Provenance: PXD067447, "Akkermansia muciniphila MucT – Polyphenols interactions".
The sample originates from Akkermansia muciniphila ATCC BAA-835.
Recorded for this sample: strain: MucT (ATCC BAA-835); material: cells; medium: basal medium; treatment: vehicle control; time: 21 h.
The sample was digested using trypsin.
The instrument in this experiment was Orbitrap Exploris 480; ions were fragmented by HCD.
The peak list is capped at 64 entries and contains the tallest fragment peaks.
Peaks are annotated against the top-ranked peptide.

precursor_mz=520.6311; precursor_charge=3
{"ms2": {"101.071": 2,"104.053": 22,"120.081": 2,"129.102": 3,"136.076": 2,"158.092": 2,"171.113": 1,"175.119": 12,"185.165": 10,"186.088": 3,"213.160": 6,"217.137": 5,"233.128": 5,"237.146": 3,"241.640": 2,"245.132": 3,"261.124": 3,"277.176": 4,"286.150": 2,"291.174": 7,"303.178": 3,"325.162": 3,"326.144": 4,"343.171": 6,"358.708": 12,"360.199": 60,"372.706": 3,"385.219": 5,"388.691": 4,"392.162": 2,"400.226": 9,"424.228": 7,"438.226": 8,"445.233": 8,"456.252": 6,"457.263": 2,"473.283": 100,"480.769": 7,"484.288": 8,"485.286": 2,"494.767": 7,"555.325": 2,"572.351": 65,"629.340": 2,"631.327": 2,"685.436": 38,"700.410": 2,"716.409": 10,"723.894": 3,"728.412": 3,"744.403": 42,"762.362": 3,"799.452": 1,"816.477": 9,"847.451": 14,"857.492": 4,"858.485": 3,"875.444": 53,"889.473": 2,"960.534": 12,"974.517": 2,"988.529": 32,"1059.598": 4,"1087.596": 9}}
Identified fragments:
175.119 y1 +R
303.178 y2 +Q
360.199 y3 +G
473.283 y4 +L
237.146 y4(2+)
572.351 y5 +V
685.436 y6 +L
816.477 y7 +M
723.894 y12(2+)
385.219 b3 +LDR
484.288 b4 +V
291.174 b5(2+) +P
744.403 b6 +Y
372.706 b6(2+)
875.444 b7 +M
438.226 b7(2+)
988.529 b8 +L
494.767 b8(2+)
1087.596 b9 +V
158.092 y1-NH3
286.150 y2-NH3
343.171 y3-NH3
456.252 y4-NH3
555.325 y5-NH3
799.452 y7-NH3
400.226 y7-NH3(2+)
716.409 a6
847.451 a7
960.534 a8
1059.598 a9
171.113 LG internal
185.165 LV-CO internal
186.088 GQ internal
213.160 LV internal
217.137 ML-CO internal
233.128 PY-CO internal
245.132 ML internal
261.124 PY internal
392.162 PYM internal
101.071 Q immonium
104.053 M immonium
136.076 Y immonium
Likeliest peptide: LDRVPYMLVLGQR
Conf.: 99%
Modifications: none
Chemical formula: C70H118N20O18S
Error: +3.9 ppm
Share of listed intensity explained: 88%
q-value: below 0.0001
Protein's organism: Akkermansia muciniphila
Measured neutral mass: 1558.871 Da